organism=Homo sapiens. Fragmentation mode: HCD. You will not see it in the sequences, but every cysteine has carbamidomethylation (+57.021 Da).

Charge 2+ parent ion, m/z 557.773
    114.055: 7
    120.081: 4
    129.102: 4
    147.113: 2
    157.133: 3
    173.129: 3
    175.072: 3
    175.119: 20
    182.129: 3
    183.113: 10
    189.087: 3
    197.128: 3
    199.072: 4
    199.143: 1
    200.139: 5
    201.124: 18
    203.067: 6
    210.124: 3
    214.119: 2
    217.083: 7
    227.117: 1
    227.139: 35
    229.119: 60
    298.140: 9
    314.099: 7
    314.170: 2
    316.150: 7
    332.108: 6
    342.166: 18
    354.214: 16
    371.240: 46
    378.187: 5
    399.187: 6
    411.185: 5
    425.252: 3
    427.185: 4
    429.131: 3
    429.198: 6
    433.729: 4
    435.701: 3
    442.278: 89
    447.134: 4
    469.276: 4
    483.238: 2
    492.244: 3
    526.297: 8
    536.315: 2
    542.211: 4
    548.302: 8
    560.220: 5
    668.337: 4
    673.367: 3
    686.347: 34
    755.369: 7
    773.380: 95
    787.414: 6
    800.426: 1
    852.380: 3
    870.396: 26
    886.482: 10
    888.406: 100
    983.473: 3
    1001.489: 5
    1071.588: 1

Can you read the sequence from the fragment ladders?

The neutral mass calculated from the precursor m/z 557.773 and charge 2+ is 1113.531 Da.

y ions in order from the C-terminus, measured from water plus a proton (19.018):
y1 175.119: +156.101 = R
y3 371.240: +196.121 = a gap, perhaps P + V
y4 442.278: +71.038 = A
y6 686.347: +244.069 = a gap, perhaps D + E, or M(+15.99) + P
y7 773.380: +87.033 = S
y8 888.406: +115.026 = D
y9 1001.489: +113.083 = L/I
Step from the final y ion to the whole peptide (MH+): 113.05 = A with the terminal +42.01

b series, read from the N-terminus, starting from a proton (1.007):
b1 114.055: +113.048 = A with the terminal +42.01
b2 227.139: +113.084 = L/I
b3 342.166: +115.027 = D
b4 429.198: +87.032 = S

Putting the steps together: [Acetyl]-ALDS(244.069 Da)A(196.121 Da)R. This is not a full sequence. L = Leu or Ile.

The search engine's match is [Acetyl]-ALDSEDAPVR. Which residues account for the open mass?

The gap of 244.069 is ED, calculated 244.070.
The gap of 196.121 is PV, calculated 196.121.
The peptide's calculated mass is 1113.530 Da.

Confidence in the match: 99%
Matched peaks: b1 = 114.06, int DS-CO = 175.07, y1 = 175.12, int SE-CO = 189.09, int PV = 197.13, int SE-H2O = 199.07, a2 = 199.14, int LD-CO = 201.12, int DS = 203.07, int SE = 217.08, b2 = 227.14, int LD = 229.12, int LDS-H2O = 298.14, int DSE-H2O = 314.10, a3 = 314.17, int LDS = 316.15, int DSE = 332.11, b3 = 342.17, y3-NH3 = 354.21, y3 = 371.24, y7-H2O²⁺ = 378.19, b4-H2O = 411.19, y4-NH3 = 425.25, b4 = 429.20, y8-H2O²⁺ = 435.70, y4 = 442.28, int DSED = 447.13, y9-H2O²⁺ = 492.24, y6-H2O = 668.34, y6 = 686.35, y7-H2O = 755.37, y7 = 773.38, y8-H2O = 870.40, y8 = 888.41, y9-H2O = 983.47, y9 = 1001.49